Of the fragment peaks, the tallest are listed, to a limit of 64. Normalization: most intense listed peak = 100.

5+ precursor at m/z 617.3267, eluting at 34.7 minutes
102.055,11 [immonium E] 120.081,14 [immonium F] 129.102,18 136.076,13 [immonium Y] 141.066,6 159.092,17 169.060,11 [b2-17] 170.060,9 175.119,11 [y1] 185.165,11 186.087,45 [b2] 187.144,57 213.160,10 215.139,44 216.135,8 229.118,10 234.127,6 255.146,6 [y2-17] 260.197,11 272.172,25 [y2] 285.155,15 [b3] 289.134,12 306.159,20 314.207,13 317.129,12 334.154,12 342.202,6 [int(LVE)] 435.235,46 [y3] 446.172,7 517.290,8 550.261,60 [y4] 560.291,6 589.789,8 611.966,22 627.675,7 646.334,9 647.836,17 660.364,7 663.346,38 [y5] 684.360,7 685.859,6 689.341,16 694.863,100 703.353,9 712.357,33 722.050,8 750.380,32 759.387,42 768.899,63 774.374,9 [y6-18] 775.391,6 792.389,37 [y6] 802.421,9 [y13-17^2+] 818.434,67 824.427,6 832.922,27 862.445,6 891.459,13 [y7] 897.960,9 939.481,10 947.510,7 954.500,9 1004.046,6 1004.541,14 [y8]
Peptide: ANVFSKPDFQKEAQKNFVLVELDYPR (high)
Formula: C142H216N36O41
Precursor error: +1.5 ppm
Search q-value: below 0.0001
Protein: Thioredoxin domain (Amuc_0147, B2ULU7)
Species: Akkermansia muciniphila
Probably mixed in: TLVLEVQQHIGDGWVR [z=3] - b2 215.139, b3 314.207, y4 517.290, y6 689.341, y8 939.481

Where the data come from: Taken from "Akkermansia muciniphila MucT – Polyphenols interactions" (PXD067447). Origin (species): Akkermansia muciniphila ATCC BAA-835. Recorded for this sample: strain: MucT (ATCC BAA-835); material: cells; medium: basal medium; treatment: vehicle control; time: 12 h. The proteins had been digested by trypsin. MS/MS on Orbitrap Exploris 480, fragmentation by HCD.